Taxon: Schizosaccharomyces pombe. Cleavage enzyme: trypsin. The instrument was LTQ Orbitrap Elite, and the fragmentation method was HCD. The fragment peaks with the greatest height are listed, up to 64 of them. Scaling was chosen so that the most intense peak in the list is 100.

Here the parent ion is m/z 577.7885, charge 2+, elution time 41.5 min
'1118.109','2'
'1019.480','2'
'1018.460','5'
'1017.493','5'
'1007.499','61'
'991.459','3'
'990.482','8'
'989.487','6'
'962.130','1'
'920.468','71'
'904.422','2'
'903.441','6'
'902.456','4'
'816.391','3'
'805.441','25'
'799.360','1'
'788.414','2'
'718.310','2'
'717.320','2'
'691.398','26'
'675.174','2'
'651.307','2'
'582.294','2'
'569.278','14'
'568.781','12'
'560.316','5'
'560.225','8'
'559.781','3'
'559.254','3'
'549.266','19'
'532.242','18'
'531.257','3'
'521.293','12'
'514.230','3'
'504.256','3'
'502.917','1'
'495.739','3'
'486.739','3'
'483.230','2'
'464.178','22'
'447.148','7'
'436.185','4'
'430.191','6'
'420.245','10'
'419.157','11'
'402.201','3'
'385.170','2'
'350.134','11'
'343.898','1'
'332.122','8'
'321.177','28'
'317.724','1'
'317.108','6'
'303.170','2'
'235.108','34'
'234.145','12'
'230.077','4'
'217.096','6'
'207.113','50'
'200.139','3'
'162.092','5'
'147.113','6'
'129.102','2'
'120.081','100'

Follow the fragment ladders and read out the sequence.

A neutral mass of 1153.562 Da follows from the precursor at m/z 577.7885 with charge 2+.

y ladder as read from the C-terminus, with water plus a proton (19.018) as the base:
y1 147.113: +128.095 = K
y2 234.145: +87.032 = S
y3 321.177: +87.032 = S
y4 420.245: +99.068 = V
y5 521.293: +101.048 = T
y7 691.398: +170.105 = a gap (could be A + V, or G + L/I, in either order)
y8 805.441: +114.043 = N
y9 920.468: +115.027 = D
y10 1007.499: +87.031 = S
Between the last y ion and the whole peptide (MH+): 147.07 = F

With a proton (1.007) as the starting point, the b ladder from the N-terminus reads:
b2 235.108: +234.101 = a gap (could be A + Y, or F + S, or H + P, in either order)
b3 350.134: +115.026 = D
b4 464.178: +114.044 = N

From these steps alone: FSDN[gap 170.105]TVSSK.

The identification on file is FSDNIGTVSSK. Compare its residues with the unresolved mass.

IG accounts for the 170.105 gap (calc. 170.106).
Whole peptide: calculated 1153.562 Da, measured 1153.562.

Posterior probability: 99%
Assigned peaks:
ion	m/z
immonium F	120.081
y1-H2O+	129.102
y1+	147.113
a2+	207.113
b2-H2O+	217.096
int. DN	230.077
y2+	234.145
b2+	235.108
y3-H2O+	303.170
int. SDN	317.108
y3+	321.177
b3-H2O+	332.122
b3+	350.134
y4+	420.245
int. SDNI	430.191
a4+	436.185
b4-NH3+	447.148
b4+	464.178
y10-NH3++	495.739
y10++	504.256
y5+	521.293
b5-H2O+	559.254
precursor-H2O++	568.781
precursor-NH3++	569.278
y7+	691.398
b7-H2O+	717.320
b7-NH3+	718.310
y8-NH3+	788.414
y8+	805.441
b8-H2O+	816.391
y9-H2O+	902.456
y9-NH3+	903.441
y9+	920.468
y10-H2O+	989.487
y10-NH3+	990.482
y10+	1007.499